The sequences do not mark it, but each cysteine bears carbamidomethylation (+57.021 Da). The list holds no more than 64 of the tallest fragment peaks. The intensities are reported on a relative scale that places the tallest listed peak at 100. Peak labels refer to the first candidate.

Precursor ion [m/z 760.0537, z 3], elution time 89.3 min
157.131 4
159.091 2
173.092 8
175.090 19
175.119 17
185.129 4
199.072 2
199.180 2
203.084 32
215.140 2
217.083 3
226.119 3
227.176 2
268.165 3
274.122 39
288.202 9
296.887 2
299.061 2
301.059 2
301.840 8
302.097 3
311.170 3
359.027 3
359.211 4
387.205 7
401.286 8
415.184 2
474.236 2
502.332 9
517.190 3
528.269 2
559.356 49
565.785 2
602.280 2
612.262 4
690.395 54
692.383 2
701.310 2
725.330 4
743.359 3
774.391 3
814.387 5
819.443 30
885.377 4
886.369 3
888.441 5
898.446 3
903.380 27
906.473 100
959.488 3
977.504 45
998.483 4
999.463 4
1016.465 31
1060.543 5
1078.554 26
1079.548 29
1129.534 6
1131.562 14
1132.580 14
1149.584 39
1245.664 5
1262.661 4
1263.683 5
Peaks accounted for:
- y1, 175.119
- y2, 288.202
- y3, 401.286
- y4, 502.332
- y5, 559.356
- y6, 690.395
- y7, 819.443
- y8, 906.473
- y9, 977.504
- y10, 1078.554
- y11, 1149.584
- y12, 1262.661
- b2, 203.084
- b3, 274.122
- b4, 387.205
- b5, 474.236
- b9, 903.380
- b10, 1016.465
- y9-18, 959.488
- y10-18, 1060.543
- b9-18, 885.377
- b9-17, 886.369
- a2, 175.090
- a4, 359.211
- internal AL-28, 157.131
- internal AT, 173.092
- internal AL, 185.129
- internal SE-18, 199.072
- internal LL-28, 199.180
- internal TI, 215.140
- internal SE, 217.083
- internal LL, 227.176
- internal DGE, 302.097
- internal DGEL, 415.184
- y10 iso1, 1079.548
Candidate: AMALSQDGELLATASEMGTIIR (prob. 0.99)
Error: +2.1 ppm; Explained intensity: 84%; Bond coverage: 17 of 21; From protein: Uncharacterized protein (SMACR_06001, A0A8S8ZAH3); Protein's organism: Sordaria macrospora; Observed mass: 2277.139 Da

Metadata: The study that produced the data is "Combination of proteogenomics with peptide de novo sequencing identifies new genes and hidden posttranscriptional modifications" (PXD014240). The biological source of the sample is Sordaria macrospora. The protein sample was treated with trypsin for digestion.